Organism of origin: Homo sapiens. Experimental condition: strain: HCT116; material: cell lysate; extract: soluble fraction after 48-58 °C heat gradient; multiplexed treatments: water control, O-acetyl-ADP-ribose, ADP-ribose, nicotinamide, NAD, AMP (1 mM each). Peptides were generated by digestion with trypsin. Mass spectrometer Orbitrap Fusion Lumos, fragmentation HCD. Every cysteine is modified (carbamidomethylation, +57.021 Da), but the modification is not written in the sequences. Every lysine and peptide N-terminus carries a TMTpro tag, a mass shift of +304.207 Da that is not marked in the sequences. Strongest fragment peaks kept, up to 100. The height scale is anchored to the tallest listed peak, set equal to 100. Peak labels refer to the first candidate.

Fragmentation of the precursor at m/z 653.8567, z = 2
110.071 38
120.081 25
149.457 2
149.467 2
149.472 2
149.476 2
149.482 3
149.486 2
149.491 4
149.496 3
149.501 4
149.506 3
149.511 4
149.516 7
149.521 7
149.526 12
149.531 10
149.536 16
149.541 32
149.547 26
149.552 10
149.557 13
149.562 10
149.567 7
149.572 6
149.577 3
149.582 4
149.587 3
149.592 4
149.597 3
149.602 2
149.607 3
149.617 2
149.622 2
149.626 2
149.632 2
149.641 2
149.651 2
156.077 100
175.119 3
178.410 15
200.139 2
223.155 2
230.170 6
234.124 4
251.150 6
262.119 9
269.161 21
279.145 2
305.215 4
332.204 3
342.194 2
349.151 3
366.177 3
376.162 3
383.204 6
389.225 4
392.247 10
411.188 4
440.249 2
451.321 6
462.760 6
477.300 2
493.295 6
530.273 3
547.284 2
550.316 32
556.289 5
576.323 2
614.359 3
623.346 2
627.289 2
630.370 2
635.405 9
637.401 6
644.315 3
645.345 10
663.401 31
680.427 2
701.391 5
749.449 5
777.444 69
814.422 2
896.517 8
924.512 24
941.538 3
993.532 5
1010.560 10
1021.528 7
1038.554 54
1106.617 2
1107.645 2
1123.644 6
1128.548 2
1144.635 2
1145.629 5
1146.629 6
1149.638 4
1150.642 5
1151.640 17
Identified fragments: {"y1+": 156.08, "y2+": 269.16, "y3+": 383.20, "y4+": 530.27, "y5+": 644.32, "y7+": 814.42, "b1+": 392.25, "b2+": 493.30, "b3+": 550.32, "b4+": 663.40, "b5+": 777.44, "b6+": 924.51, "b7+": 1038.55, "b8+": 1151.64, "y2-H2O+": 251.15, "y3-NH3+": 366.18, "y5-NH3+": 627.29, "b7-NH3+": 1021.53, "a4+": 635.41, "a5+": 749.45, "a6+": 896.52, "a7+": 1010.56, "a8+": 1123.64, "p-NH3++": 645.35, "int. NF-CO": 234.12, "int. NF": 262.12, "int. NFN": 376.16, "Imm-H": 110.07, "Imm-F": 120.08, "whole tag": 305.22}
Proposed sequence: STGLNFNLH, confident, 99%
PTMs: only the fixed ones
Chemical formula: C52[13C]7H92N14[15N]2O17
Share of listed intensity explained: 60%
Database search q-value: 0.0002
Protein match: Histone PARylation factor 1 (HPF1, Q9NWY4)
Residues: 97-105
Protein's organism: Homo sapiens
Observed mass: 1305.699 Da